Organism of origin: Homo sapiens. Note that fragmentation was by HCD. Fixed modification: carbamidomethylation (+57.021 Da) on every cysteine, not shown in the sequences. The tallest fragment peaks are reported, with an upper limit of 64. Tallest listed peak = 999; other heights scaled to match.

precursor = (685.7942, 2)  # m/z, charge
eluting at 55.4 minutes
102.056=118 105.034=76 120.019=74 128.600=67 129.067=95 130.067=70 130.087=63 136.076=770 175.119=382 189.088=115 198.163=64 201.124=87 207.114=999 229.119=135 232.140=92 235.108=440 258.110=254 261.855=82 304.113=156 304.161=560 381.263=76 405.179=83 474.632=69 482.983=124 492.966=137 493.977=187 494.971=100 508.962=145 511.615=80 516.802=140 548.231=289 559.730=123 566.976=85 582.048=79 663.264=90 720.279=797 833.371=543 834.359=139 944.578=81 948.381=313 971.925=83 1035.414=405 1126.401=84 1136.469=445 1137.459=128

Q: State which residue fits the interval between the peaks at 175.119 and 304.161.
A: The peaks are 129.042 apart, matching glutamate (E) with residue mass 129.043.

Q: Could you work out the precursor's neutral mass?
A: 1369.574 Da = 2 × (m/z − 1.00728).

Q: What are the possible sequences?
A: AYTSDLGDEN[+0.9840]ER (near certain)

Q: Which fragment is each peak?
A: {"y1": 175.12, "y2": 304.16, "y4": 548.23, "y5": 663.26, "y6": 720.28, "y7": 833.37, "y8": 948.38, "y9": 1035.41, "y10": 1136.47, "b2": 235.11, "y10-H2O++": 559.73, "b4-H2O": 405.18, "a2": 207.11, "TS internal": 189.09, "DL-CO internal": 201.12, "DL internal": 229.12, "TSD internal": 304.11, "immonium E": 102.06, "immonium Y": 136.08}